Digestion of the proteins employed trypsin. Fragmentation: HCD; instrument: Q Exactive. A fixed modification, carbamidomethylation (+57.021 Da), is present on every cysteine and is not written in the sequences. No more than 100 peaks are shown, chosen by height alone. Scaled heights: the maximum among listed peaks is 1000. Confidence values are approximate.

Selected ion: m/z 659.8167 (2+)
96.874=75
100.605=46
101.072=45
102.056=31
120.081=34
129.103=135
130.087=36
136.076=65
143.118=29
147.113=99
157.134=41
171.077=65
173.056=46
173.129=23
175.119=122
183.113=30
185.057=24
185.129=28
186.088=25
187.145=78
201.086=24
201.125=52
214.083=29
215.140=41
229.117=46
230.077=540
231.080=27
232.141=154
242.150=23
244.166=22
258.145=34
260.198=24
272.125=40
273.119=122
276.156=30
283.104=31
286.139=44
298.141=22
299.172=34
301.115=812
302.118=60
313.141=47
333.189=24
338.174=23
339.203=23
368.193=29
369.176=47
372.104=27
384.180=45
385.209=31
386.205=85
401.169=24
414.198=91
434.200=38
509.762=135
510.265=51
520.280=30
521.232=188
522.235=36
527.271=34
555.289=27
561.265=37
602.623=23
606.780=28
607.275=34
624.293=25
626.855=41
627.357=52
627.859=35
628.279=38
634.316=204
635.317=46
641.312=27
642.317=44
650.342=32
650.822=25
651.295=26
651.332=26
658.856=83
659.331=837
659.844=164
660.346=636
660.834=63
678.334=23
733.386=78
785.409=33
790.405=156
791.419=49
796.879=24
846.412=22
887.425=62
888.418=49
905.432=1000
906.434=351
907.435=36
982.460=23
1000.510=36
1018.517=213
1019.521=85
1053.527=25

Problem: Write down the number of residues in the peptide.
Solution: 14 residues.

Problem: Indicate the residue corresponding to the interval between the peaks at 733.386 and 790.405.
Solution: Taking the difference yields 57.019, in agreement with glycine (G), residue mass 57.021.

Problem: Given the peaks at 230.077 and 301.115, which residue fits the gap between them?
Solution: Gap: 71.038 | Match: alanine (A) | Residue mass: 71.037

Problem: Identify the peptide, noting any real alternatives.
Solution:
1. DGGAIN[+0.9840]GVISSDGR | secure

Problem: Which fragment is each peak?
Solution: y1 +R at 175.119; y2 +G at 232.141; y4 +SD at 434.200; y5 +S at 521.232; y6 +I at 634.316; y7 +V at 733.386; y8 +G at 790.405; y9 +N[+0.9840] at 905.432; y10 +I at 1018.517; y10^2 at 509.762; b2 +DG at 173.056; b3 +G at 230.077; b4 +A at 301.115; b5 +I at 414.198; y9-H2O at 887.425; y10-H2O at 1000.510; b4-H2O at 283.104; a4 at 273.119; a5 at 386.205; internal AI-CO at 157.134; internal IS-CO at 173.129; internal IS-H2O at 183.113; internal AI at 185.129; internal GGA at 186.088; internal IS at 201.125; internal IN[+0.9840] at 229.117; internal GAI at 242.150; internal N[+0.9840]GV at 272.125; internal IN[+0.9840]G at 286.139; internal GGAI at 299.172; internal IN[+0.9840]GV at 385.209; b3+i at 231.080; b4+i at 302.118; y10^2+i at 510.265; y5+i at 522.235; y6+i at 635.317; y9+i at 906.434; y9+2i at 907.435; y10+i at 1019.521

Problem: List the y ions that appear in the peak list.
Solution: y1, y2, y4, y5, y6, y7, y8, y9 and y10.